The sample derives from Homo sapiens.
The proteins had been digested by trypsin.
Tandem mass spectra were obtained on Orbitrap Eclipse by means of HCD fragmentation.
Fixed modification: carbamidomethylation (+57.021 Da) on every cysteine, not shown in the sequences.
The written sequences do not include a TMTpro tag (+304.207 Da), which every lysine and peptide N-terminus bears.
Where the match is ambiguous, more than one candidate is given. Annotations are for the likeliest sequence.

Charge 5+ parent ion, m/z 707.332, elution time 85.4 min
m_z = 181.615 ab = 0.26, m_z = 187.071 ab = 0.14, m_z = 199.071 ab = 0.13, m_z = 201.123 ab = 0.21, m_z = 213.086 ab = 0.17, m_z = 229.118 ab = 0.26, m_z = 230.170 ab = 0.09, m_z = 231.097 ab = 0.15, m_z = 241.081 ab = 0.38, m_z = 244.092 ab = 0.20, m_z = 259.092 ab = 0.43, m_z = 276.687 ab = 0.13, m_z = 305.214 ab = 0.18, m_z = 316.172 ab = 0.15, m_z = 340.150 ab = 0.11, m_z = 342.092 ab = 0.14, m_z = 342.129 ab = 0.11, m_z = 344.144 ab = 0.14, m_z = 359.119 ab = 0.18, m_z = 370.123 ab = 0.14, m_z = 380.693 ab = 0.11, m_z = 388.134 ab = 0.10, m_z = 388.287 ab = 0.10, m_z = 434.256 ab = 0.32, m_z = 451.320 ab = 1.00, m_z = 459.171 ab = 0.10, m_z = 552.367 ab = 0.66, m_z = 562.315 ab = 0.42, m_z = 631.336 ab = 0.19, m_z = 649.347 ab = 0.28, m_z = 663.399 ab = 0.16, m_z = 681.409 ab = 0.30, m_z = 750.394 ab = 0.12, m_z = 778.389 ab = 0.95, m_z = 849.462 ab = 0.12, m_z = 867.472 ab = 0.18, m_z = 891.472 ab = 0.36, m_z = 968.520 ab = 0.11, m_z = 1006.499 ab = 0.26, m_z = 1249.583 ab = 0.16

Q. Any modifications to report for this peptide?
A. None to report.

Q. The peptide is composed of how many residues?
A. Its length is 25 residues.

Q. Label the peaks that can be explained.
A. 451.320: y1 | 778.389: b4 | 552.367: y2 | 259.092: EE internal | 562.315: b2 | 241.081: EE-H2O internal | 891.472: b5 | 434.256: b1 | 681.409: y3 | 649.347: b3 | 229.118: LD internal | 1006.499: b6 | 201.123: LD-CO internal | 244.092: DQ internal | 631.336: b3-H2O | 867.472: y5 | 305.214: intact tag | 359.119: DQD internal | 213.086: ET-H2O internal | 1249.583: b8 | 663.399: y3-H2O | 231.097: ET internal | 187.071: GE internal | 370.123: EEE-H2O internal | 344.144: DLD internal | 276.687: y2²⁺ | 849.462: y5-H2O | 750.394: a4 | 968.520: y6 | 459.171: DLDD internal | 388.134: EEE internal

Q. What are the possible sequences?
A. EQSELDQDLDDVEEVEEEETGEETK
ID confidence: 99%

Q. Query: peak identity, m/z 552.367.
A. What appears at m/z 552.367 is y2, namely the last 2 residues (TK), charge 1+.

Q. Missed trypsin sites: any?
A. Missed cleavages: none.